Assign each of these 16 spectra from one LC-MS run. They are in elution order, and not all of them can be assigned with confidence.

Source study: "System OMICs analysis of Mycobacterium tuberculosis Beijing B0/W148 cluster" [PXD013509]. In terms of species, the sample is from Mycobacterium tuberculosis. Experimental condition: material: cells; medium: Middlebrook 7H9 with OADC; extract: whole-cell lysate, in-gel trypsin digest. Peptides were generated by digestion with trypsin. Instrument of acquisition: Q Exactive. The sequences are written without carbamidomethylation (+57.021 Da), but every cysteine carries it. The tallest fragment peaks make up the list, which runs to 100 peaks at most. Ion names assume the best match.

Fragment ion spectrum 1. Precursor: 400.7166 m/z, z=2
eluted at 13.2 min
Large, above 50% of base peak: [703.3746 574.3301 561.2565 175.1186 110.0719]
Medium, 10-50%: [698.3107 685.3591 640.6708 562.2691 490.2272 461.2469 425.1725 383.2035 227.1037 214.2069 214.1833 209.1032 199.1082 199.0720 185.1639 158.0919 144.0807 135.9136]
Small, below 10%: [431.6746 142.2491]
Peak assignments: {"175.1186": "y(1)", "461.2469": "y(4)", "574.3301": "y(5)", "703.3746": "y(6)", "227.1037": "b(2)", "158.0919": "y(1)-NH3", "685.3591": "y(6)-H2O", "199.1082": "a(2)"}
Assignment: PELNTAR
Estimated confidence: almost certain, 99%
Precursor neutral mass: 799.419 Da; Order taken from the database: N4-A6

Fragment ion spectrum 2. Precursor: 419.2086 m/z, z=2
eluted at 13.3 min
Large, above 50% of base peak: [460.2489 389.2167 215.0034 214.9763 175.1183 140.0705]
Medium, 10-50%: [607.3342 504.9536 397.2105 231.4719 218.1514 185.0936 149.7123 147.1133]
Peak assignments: {"147.1133": "y(1)", "218.1514": "y(2)", "389.2167": "y(4)", "460.2489": "y(5)"}
Assignment: ETFAGNAK
Estimated confidence: almost certain, 99%
Protein match: Elongation factor G-like protein (Rv0120c, P9WNM9); Position in protein: 506-513; Organism: Mycobacterium tuberculosis; Precursor neutral mass: 836.403 Da; Order taken from the database: E1-F3, G5-N6

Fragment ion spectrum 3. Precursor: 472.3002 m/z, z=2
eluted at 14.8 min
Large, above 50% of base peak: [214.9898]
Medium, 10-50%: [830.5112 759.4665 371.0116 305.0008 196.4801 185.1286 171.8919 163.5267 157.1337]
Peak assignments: {"759.4665": "y(7)", "830.5112": "y(8)", "185.1286": "b(2)", "157.1337": "a(2)"}
Assignment: IAGSQVLKK
Estimated confidence: highly likely, 90%
Protein match: Elongation factor G (fusA, P9WNM7); Position in protein: 591-599; Organism: Mycobacterium tuberculosis; Precursor neutral mass: 942.586 Da; Order taken from the database: G3-K9

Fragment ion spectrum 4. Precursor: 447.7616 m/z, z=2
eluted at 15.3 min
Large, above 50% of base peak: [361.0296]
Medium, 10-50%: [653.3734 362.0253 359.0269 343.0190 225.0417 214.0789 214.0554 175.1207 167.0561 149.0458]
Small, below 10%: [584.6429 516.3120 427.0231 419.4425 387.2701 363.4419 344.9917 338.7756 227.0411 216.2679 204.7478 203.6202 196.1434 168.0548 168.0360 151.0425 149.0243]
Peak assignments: {"175.1207": "y(1)", "387.2701": "y(3)", "516.3120": "y(4)", "653.3734": "y(5)"}
Assignment: QIHEIVR
Estimated confidence: highly likely, 90%
Protein match: PPE family protein PPE41 (PPE41, Q79FE1); Position in protein: 88-94; Organism: Mycobacterium tuberculosis; Precursor neutral mass: 893.509 Da; Order taken from the database: Q1-I2, I5-V6

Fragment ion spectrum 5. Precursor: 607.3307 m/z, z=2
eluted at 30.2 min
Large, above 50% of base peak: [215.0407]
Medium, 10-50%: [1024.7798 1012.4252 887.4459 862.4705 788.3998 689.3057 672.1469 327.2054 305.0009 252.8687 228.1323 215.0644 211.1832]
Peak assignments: {"788.3998": "y(8)", "887.4459": "y(9)", "228.1323": "b(3)", "327.2054": "b(4)"}
Assignment: GVAVVVEAGAGER
Estimated confidence: highly likely, 90%
Precursor neutral mass: 1212.647 Da; Order taken from the database: G1-A3, V6-R13

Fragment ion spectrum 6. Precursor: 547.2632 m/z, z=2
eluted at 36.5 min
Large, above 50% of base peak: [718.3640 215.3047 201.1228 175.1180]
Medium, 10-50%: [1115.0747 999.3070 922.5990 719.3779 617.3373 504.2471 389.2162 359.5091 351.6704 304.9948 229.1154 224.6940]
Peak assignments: {"175.1180": "y(1)", "389.2162": "y(3)", "504.2471": "y(4)", "617.3373": "y(5)", "718.3640": "y(6)", "229.1154": "b(2)", "201.1228": "a(2)"}
Assignment: DLM[Oxidation]TLDVDR
Estimated confidence: almost certain, 99%
Protein match: Indole-3-glycerol phosphate synthase (trpC, P9WFX7); Position in protein: 192-200; Organism: Mycobacterium tuberculosis; Precursor neutral mass: 1092.512 Da; Order taken from the database: D1-L2, V7-D8

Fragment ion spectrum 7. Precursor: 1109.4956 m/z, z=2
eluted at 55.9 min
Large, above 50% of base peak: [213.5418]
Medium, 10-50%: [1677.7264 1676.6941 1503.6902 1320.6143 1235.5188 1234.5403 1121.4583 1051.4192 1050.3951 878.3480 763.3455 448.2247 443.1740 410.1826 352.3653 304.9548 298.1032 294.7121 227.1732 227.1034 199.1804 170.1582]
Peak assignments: {"448.2247": "y(3)", "763.3455": "y(6)", "878.3480": "y(7)", "1050.3951": "y(9)", "1121.4583": "y(10)", "1234.5403": "y(11)", "1676.6941": "y(15)", "227.1732": "b(2)", "199.1804": "a(2)", "443.1740": "PETD internal"}
Assignment: IIEGEPETDLAGDDAEDWSR
Estimated confidence: highly likely, 90%
Protein match: Polyketide synthase Pks13 (pks13, I6X8D2); Position in protein: 91-110; Organism: Mycobacterium tuberculosis; Precursor neutral mass: 2216.977 Da; Order taken from the database: E3-E5, P6-D9, G12-D13, A15-D17, W18-R20

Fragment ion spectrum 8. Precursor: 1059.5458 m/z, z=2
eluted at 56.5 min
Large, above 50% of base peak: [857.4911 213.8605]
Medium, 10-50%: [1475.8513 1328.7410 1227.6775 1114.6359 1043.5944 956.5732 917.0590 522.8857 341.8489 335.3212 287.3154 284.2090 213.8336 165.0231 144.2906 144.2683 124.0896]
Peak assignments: {"857.4911": "y(9)", "1043.5944": "y(11)", "1114.6359": "y(12)", "1328.7410": "y(14)"}
Assignment: AEQAGGEFTLASVPGASGTVLR
Estimated confidence: about even, 60%
Precursor neutral mass: 2117.077 Da

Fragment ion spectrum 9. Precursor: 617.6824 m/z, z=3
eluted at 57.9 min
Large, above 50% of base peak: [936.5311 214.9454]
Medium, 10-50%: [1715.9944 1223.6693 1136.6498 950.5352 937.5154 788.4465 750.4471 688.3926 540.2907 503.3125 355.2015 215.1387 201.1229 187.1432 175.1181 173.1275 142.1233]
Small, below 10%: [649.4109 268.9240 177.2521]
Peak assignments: {"175.1181": "y(1)", "540.2907": "y(4)", "936.5311": "y(8)", "1136.6498": "y(10)", "1223.6693": "y(11)", "215.1387": "b(2)", "355.2015": "b(4)-H2O", "187.1432": "a(2)", "173.1275": "LS-CO internal", "201.1229": "LS internal"}
Assignment: LTGTAALSTVPSVLHEVR
Estimated confidence: highly likely, 90%
Protein match: Type III pantothenate kinase (coaX, P9WPA1); Position in protein: 58-75; Organism: Mycobacterium tuberculosis; Precursor neutral mass: 1850.025 Da; Order taken from the database: L1-T2, G3-L7, T9-V10, P11-L14, H15-V17

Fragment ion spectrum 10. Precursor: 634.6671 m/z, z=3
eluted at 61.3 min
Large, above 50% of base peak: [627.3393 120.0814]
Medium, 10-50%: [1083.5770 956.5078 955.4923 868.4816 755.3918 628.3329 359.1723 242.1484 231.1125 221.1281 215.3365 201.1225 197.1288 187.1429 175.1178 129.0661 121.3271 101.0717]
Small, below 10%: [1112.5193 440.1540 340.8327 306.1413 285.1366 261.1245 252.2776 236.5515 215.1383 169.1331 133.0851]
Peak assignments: {"175.1178": "y(1)", "627.3393": "y(5)", "755.3918": "y(6)", "868.4816": "y(7)", "955.4923": "y(8)", "1083.5770": "y(9)", "129.0661": "b(2)", "359.1723": "b(4)-H2O", "101.0717": "a(2)", "187.1429": "TI-CO internal", "197.1288": "TI-H2O internal", "201.1225": "SL internal", "215.1383": "TI internal", "242.1484": "IQ internal", "285.1366": "HF internal", "120.0814": "Imm-F"}
Assignment: AGFTITDIQSLQPHFAR
Estimated confidence: highly likely, 90%
Protein match: Methoxy mycolic acid synthase MmaA3 (mmaA3, P0CH91); Position in protein: 224-240; Organism: Mycobacterium tuberculosis; Precursor neutral mass: 1900.979 Da; Order taken from the database: A1-G2, F3-I8, P13-A16

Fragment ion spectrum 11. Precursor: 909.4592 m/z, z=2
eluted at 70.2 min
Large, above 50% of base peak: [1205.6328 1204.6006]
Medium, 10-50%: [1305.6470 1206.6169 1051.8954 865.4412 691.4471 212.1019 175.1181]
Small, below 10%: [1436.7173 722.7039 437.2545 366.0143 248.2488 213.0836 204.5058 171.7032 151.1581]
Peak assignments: {"175.1181": "y(1)", "865.4412": "y(7)", "1204.6006": "y(10)", "1305.6470": "y(11)", "1436.7173": "y(12)", "212.1019": "PN internal"}
Assignment: LGPNMTPELAVEYVER
Estimated confidence: highly likely, 90%
Protein match: Phospho-2-dehydro-3-deoxyheptonate aldolase AroG (aroG, O53512); Position in protein: 307-322; Organism: Mycobacterium tuberculosis; Precursor neutral mass: 1816.904 Da; Order taken from the database: L1-N4, P7-L9, A10-E15

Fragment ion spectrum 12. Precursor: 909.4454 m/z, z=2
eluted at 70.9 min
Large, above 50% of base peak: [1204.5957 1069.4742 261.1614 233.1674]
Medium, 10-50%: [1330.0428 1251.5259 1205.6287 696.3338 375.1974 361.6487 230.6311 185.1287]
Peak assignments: {"375.1974": "y(5)", "696.3338": "y(8)", "1069.4742": "y(11)", "261.1614": "b(2)", "233.1674": "a(2)"}
Assignment: IFVGNAFPFEGYTGGGGK
Estimated confidence: about even, 60%
Precursor neutral mass: 1816.876 Da

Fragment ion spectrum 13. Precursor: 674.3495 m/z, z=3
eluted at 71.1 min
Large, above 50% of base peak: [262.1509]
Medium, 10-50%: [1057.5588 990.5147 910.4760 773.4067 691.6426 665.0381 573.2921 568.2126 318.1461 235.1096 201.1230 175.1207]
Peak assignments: {"175.1207": "y(1)", "262.1509": "y(2)", "573.2921": "y(5)", "773.4067": "y(7)", "910.4760": "y(8)", "1057.5588": "y(9)", "235.1096": "b(2)", "318.1461": "b(3)-H2O", "201.1230": "TV internal"}
Assignment: FSTVIDSTLFHSLPVDSR
Estimated confidence: highly likely, 90%
Precursor neutral mass: 2020.027 Da; Order taken from the database: F1-S2, T3-L9, S12-L13, P14-D16

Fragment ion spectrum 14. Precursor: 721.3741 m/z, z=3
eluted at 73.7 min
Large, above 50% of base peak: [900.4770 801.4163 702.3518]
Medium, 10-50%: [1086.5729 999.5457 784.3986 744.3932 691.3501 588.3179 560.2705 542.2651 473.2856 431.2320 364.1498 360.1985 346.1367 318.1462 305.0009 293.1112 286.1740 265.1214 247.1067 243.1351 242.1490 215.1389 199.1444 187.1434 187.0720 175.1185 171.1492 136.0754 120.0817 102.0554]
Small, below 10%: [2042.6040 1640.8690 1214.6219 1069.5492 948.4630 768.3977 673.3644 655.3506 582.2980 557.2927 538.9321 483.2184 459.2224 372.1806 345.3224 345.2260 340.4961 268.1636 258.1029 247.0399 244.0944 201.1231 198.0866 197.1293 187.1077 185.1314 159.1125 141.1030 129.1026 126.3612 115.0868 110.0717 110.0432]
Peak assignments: {"175.1185": "y(1)", "360.1985": "y(4)", "473.2856": "y(5)", "588.3179": "y(6)", "702.3518": "y(7)", "801.4163": "y(8)", "900.4770": "y(9)", "999.5457": "y(10)", "1086.5729": "y(11)", "293.1112": "b(2)", "364.1498": "b(3)", "948.4630": "b(9)", "784.3986": "y(8)-NH3", "1069.5492": "y(11)-NH3", "346.1367": "b(3)-H2O", "459.2224": "b(4)-H2O", "560.2705": "b(5)-H2O", "673.3644": "b(6)-H2O", "744.3932": "b(7)-H2O", "102.0554": "a(1)", "265.1214": "a(2)", "159.1125": "SV-CO internal", "171.1492": "VV-CO internal", "187.0720": "GE internal", "187.1077": "SV internal", "187.1434": "LT-CO internal", "197.1293": "LT-H2O internal", "199.1444": "VV internal", "215.1389": "LT internal", "242.1490": "LAG internal", "268.1636": "ALT-H2O internal", "286.1740": "ALT internal", "136.0754": "Imm-Y"}
Assignment: EYALTLAGEGASVVVNDLGGAR
Estimated confidence: almost certain, 99%
Protein match: Putative short-chain type dehydrogenase/reductase Rv0148 (Rv0148, P96825); Position in protein: 21-42; Organism: Mycobacterium tuberculosis; Precursor neutral mass: 2161.100 Da; Order taken from the database: E1-Y2, L4-E9, G10-A11, G19-A21

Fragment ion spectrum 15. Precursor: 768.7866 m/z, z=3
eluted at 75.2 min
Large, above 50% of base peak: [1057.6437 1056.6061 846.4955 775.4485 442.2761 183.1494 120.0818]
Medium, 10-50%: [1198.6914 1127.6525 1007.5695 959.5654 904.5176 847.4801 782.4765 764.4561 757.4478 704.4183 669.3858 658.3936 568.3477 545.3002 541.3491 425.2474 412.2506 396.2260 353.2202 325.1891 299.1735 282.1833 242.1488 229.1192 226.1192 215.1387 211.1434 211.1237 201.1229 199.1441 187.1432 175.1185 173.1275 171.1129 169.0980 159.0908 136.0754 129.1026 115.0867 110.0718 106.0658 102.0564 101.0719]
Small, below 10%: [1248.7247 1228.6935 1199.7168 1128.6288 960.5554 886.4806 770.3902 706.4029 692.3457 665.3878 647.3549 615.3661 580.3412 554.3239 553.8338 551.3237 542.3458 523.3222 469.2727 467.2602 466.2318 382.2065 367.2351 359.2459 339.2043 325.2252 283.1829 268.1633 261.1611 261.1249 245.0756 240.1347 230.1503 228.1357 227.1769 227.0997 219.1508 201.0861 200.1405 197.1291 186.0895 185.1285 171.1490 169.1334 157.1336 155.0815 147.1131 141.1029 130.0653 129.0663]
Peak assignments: {"175.1185": "y(1)", "442.2761": "y(4)", "541.3491": "y(5)", "704.4183": "y(6)", "775.4485": "y(7)", "846.4955": "y(8)", "959.5654": "y(9)", "1056.6061": "y(10)", "1127.6525": "y(11)", "1198.6914": "y(12)", "171.1129": "b(2)", "299.1735": "b(3)", "412.2506": "b(4)", "469.2727": "b(5)", "568.3477": "b(6)", "669.3858": "b(7)", "782.4765": "b(8)", "1007.5695": "b(10)", "1248.7247": "b(13)", "425.2474": "y(4)-NH3", "551.3237": "b(6)-NH3", "764.4561": "b(8)-H2O", "240.1347": "AAP internal", "242.1488": "VAA internal", "268.1633": "VPA internal", "325.1891": "PQV internal", "339.2043": "LPQ internal", "353.2202": "AAPL internal", "367.2351": "VPAV internal", "396.2260": "PQVA internal", "467.2602": "PQVAA internal", "101.0719": "Imm-Q", "136.0754": "Imm-Y"}
Assignment: LGQLGVTLPQVAAPLAAYVPAVR
Estimated confidence: almost certain, 99%
Precursor neutral mass: 2303.338 Da; Order taken from the database: L1-G2, P9-Q10, P20-V22

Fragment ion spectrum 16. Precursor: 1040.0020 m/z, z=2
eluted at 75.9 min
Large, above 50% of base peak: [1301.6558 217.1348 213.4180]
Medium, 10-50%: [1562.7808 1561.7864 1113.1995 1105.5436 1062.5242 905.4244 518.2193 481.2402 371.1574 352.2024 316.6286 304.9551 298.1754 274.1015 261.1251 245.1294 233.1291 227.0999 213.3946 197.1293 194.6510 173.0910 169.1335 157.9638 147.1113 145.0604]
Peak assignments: {"147.1113": "y(1)", "905.4244": "y(7)", "1105.5436": "y(9)", "1301.6558": "y(11)", "1561.7864": "y(13)", "145.0604": "b(2)", "274.1015": "b(3)", "371.1574": "b(4)", "518.2193": "b(5)", "261.1251": "y(2)-NH3", "298.1754": "PVT internal", "1562.7808": "y(13) M+1"}
Assignment: SGEPFPYPVTVGYMYIMK
Estimated confidence: highly likely, 90%
Protein match: DNA-directed RNA polymerase subunit beta (rpoB, P9WGY9); Position in protein: 1015-1032; Organism: Mycobacterium tuberculosis; Precursor neutral mass: 2077.989 Da; Order taken from the database: S1-G2, P6-Y7, P8-V9, T10-V11, G12-M17